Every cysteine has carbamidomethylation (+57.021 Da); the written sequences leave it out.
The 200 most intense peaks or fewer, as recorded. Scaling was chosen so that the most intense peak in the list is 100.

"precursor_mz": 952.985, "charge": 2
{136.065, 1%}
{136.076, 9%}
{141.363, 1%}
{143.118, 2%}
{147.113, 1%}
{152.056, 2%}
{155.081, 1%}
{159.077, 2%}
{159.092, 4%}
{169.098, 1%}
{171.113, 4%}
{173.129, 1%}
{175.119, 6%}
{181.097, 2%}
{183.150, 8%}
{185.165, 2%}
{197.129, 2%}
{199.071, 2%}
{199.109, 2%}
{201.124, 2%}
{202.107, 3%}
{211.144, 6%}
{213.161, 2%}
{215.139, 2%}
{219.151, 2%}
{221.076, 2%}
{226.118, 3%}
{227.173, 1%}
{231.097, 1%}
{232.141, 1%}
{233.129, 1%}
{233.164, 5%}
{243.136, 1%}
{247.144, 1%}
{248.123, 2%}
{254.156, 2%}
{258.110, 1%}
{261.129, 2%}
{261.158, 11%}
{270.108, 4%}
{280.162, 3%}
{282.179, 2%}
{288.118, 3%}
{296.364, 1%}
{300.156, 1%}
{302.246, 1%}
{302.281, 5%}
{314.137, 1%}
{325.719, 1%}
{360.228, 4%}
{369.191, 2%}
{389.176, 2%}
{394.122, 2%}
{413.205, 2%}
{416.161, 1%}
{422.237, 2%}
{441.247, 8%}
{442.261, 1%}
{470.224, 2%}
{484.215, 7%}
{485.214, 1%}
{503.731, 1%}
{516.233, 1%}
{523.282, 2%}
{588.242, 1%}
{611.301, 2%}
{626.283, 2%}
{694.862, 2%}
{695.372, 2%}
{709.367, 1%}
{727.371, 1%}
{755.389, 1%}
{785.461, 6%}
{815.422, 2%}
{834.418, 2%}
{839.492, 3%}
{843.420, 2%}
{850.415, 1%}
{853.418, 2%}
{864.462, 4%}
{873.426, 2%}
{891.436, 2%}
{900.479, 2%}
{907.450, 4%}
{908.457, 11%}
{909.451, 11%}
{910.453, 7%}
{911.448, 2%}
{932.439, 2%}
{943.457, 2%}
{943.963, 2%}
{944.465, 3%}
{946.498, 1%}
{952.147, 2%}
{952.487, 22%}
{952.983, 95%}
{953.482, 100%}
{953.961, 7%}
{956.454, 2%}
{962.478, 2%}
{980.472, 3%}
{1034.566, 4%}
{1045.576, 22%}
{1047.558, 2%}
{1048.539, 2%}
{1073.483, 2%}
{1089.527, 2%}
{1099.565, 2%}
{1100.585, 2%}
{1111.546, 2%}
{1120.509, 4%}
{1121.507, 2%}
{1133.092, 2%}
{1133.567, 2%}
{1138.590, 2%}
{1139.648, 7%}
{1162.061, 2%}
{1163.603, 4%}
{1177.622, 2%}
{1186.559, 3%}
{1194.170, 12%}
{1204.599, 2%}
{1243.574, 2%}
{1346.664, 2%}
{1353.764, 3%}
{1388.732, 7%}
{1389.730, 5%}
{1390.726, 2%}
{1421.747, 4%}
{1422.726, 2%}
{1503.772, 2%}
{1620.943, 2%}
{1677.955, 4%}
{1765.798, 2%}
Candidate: (-17.03)-QRTDQFVFDILQAQGR (90%)
Chemical formula: C84H129N25O26; Theoretical neutral mass: 1903.9541 Da; Matched intensity: 39%; Bond coverage: 8 of 15; Protein match: NAD(P)-binding domain-containing protein (Esi_0159_0056, D7FLF1); Location: 74-89; Organism: Ectocarpus siliculosus; Neutral mass: 1903.955 Da
Peak annotations:
953.48,p 2+ M+1
952.98,p 2+
484.22,b4
175.12,y1
785.46,y7
1421.75,y12
1120.51,b9
944.47,p-NH3 2+
1346.66,b11
1121.51,b9 M+1
900.48,y8
1047.56,y9
369.19,b3
232.14,y2
485.21,b4 M+1
Probably co-isolated: LFVLPTVPSEVGPVATLPAKEESILPR (3+), giving b2 261.16, b3 360.23, y10 1139.65, y15 1620.94, y16 1677.96

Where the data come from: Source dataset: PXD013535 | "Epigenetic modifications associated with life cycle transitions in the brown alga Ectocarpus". Sampled organism(s): Ectocarpus siliculosus. The peptides result from digestion with trypsin. Mass spectrometer Q Exactive HF-X, fragmentation HCD.